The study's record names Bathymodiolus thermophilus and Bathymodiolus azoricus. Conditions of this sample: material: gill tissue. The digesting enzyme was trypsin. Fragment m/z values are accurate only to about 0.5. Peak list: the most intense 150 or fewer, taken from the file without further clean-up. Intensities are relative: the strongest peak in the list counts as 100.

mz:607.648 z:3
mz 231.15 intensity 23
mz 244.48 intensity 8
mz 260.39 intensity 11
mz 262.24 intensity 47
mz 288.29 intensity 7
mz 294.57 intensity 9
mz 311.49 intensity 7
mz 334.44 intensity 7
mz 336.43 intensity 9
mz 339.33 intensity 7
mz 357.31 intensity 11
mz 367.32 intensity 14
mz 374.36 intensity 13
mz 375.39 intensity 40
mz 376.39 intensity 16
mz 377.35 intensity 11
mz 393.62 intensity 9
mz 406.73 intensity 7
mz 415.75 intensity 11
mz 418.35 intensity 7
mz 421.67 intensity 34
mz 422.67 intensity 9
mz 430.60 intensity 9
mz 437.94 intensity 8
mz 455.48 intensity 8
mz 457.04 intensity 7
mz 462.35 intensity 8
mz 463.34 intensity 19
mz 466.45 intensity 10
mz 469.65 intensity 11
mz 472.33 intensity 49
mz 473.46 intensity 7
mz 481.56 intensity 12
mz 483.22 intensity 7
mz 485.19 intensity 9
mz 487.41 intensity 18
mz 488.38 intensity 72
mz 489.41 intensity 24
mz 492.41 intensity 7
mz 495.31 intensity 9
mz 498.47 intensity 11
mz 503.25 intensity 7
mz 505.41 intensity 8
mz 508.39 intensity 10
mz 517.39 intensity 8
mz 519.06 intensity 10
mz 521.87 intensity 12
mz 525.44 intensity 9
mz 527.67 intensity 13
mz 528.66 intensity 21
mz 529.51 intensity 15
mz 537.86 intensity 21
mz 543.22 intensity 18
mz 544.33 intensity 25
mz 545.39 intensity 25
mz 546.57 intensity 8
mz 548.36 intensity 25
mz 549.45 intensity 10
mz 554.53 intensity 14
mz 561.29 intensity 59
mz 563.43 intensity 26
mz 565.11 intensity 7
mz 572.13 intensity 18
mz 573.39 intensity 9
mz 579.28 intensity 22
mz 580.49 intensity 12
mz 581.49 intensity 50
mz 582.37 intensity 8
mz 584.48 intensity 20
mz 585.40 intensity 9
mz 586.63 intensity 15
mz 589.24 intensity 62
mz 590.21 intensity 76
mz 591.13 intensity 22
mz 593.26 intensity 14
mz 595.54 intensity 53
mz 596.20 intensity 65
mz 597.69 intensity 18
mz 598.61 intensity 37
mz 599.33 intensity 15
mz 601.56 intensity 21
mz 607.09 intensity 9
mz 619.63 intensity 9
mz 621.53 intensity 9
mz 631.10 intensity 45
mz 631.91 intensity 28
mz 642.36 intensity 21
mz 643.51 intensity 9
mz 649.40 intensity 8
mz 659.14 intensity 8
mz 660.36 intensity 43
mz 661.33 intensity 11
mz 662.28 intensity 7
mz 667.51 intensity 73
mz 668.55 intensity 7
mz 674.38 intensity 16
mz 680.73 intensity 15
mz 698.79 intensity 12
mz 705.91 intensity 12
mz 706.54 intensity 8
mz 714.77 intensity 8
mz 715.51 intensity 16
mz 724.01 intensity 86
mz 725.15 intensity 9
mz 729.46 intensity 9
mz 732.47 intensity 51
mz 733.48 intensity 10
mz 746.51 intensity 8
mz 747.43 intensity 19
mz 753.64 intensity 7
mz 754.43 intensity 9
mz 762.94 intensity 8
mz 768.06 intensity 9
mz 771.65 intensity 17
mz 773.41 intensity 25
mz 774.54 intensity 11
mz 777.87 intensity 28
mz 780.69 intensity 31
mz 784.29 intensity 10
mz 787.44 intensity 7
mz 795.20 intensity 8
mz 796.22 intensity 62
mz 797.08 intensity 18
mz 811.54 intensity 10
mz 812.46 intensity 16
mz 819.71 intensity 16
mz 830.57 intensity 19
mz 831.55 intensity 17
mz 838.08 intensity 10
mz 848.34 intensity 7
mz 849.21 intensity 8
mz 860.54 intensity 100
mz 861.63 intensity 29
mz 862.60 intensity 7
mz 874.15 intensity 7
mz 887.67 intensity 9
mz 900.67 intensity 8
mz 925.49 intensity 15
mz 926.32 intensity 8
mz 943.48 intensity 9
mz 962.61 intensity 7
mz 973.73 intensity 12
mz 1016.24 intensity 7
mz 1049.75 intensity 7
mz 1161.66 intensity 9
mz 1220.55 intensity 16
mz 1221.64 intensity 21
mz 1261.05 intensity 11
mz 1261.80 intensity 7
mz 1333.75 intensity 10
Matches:
1) DDGSSVVSTLQMILIDK 99%
Chemical formula: C77H133N19O29S
Calculated monoisotopic mass: 1819.9237 Da
Bonds covered: 14 of 16
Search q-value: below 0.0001
Measured neutral mass: 1819.922 Da
Fragment assignments:
y2: 262.24
y3: 375.39
y4: 488.38
y5: 601.56
y6: 732.47
y7: 860.54
y8: 973.73
y8++: 487.41
y9++: 537.86
y10: 1161.66
y10++: 581.49
y11++: 631.10
y12++: 680.73
y15++: 796.22
b2: 231.15
b3: 288.29
b5: 462.35
b6: 561.29
b7: 660.36
b8: 747.43
b8++: 374.36
b9: 848.34
b10++: 481.56
b11++: 545.39
b12: 1220.55
b13: 1333.75
b13++: 667.51
b15++: 780.69
b16++: 838.08
y5-NH3: 584.48
b6-H2O: 543.22
b7-H2O: 642.36
b10-H2O++: 472.33
y13++ or b14++: 724.01
y4 iso1: 489.41
y5-NH3 iso1: 585.40
b7-H2O iso1: 643.51
b7 iso1: 661.33
y6 iso1: 733.48
y7 iso1: 861.63